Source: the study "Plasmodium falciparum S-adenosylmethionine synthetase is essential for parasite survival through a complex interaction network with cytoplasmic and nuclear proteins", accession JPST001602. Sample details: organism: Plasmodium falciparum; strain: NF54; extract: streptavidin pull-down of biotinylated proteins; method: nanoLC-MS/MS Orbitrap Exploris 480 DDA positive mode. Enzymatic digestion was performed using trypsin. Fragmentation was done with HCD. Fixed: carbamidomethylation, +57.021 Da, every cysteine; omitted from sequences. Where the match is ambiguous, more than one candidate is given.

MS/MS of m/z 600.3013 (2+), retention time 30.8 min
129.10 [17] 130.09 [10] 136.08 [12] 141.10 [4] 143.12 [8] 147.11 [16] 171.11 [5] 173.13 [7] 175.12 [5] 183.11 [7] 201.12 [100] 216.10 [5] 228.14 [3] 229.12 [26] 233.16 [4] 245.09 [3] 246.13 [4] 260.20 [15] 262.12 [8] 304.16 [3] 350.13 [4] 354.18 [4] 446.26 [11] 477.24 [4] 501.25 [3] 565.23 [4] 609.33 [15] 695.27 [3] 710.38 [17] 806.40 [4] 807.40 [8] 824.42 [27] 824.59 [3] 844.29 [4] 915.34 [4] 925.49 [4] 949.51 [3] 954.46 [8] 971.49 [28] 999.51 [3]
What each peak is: y1 at 147.11, y2 at 260.20, y4 at 446.26, y5 at 609.33, y6 at 710.38, y7 at 824.42, y8 at 971.49, b2 at 229.12, y1-H2O at 129.10, y1-NH3 at 130.09, y7-H2O at 806.40, y7-NH3 at 807.40, y8-NH3 at 954.46, y8-H2O++ at 477.24, a2 at 201.12, internal NT at 216.10, internal FN at 262.12, internal YGE at 350.13, imm(Y) at 136.08
Candidates, best first: {"DLFNTYGEIK": 0.99}
Elemental formula: C55H82N12O18
Matched intensity: 79%
Bond coverage: 7 of 9
Neutral mass: 1198.588 Da
Order not shown by the fragments: D1-L2, G7-E8